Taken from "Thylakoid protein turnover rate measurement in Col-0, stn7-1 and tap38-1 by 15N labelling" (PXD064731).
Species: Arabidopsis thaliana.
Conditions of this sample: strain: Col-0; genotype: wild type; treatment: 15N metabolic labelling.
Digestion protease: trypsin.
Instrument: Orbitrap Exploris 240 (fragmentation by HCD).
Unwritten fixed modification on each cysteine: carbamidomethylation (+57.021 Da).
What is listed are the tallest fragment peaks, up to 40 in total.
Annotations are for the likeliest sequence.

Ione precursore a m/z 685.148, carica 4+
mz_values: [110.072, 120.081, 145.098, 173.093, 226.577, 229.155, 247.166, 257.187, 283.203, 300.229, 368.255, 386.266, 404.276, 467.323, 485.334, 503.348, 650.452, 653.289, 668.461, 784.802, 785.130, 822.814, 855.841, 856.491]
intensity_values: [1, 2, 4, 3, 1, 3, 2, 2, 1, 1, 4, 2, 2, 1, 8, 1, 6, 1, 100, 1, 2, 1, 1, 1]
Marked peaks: {"immonium H": 110.07, "immonium F": 120.08, "a2+": 145.10, "b2+": 173.09, "y2-NH3+": 229.16, "y22+++": 784.80, "y22+++ M+1": 785.13, "y23+++": 822.81, "y24+++": 855.84}
Peptide candidates:
#1 TAVNPLLRGVEVGLAHGFFLVGPFVK (60%)
Observed mass: 2736.563 Da